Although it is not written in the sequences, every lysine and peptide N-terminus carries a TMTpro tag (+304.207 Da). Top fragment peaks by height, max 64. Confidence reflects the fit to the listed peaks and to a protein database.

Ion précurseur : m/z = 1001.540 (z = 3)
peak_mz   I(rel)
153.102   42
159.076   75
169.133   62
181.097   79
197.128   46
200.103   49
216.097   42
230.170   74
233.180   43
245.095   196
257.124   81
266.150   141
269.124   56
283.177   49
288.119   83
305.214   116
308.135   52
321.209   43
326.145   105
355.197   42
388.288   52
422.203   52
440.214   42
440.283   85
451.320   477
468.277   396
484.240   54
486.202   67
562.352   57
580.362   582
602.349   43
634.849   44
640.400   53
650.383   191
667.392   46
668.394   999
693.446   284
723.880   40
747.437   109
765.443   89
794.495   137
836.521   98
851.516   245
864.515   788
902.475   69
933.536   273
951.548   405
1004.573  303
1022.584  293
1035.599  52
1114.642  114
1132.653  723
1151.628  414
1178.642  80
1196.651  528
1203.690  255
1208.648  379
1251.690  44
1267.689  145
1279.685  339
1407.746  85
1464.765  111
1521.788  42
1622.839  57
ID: YLSPVSAEGAQGGTIAPM(+15.99)TGTIEK [99%]
Mods: oxidation on M18; Chemical formula: C119[13C]14H218N28[15N]4O43S; Matched intensity: 89%; Bonds covered: 20 of 23; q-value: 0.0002; From protein: Methylcrotonoyl-CoA carboxylase subunit alpha, mitochondrial (Mccc1, Q99MR8); Species: Mus musculus; Order not shown by the fragments: L2-S3, P17-T19
Ion assignments: y1 451.320, y2 580.362, y3 693.446, y4 794.495, y5 851.516, y8 1196.651, y9 1267.689, b1 468.277, b3 668.394, b4 765.443, b5 864.515, b6 951.548, b7 1022.584, b8 1151.628, b9 1208.648, b10 1279.685, b11 1407.746, b12 1464.765, b13 1521.788, b14 1622.839, y2-H2O 562.352, y7-CH4SO 1035.599, y8-CH4SO 1132.653, y8-H2O 1178.642, y9-CH4SO 1203.690, b3-H2O 650.383, b4-H2O 747.437, b6-H2O 933.536, b7-H2O 1004.573, a1 440.283, a3 640.400, a5 836.521, a10 1251.690, SA internal 159.076, PV-CO internal 169.133, PV internal 197.128, AQ internal 200.103, GGT internal 216.097, PM(+15.99) internal 245.095, GAQ internal 257.124, SAE internal 288.119, PVSA internal 355.197, PVSAE internal 484.240, tag ion 305.214

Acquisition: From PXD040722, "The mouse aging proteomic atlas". Source organism: Mus musculus. Recorded for this sample: strain: C57BL/6J; genotype: wild type; mixed in run: ages 6, 15, 24 and 30 months. Digestion of the proteins employed trypsin. Note that the instrument was Orbitrap Fusion Lumos.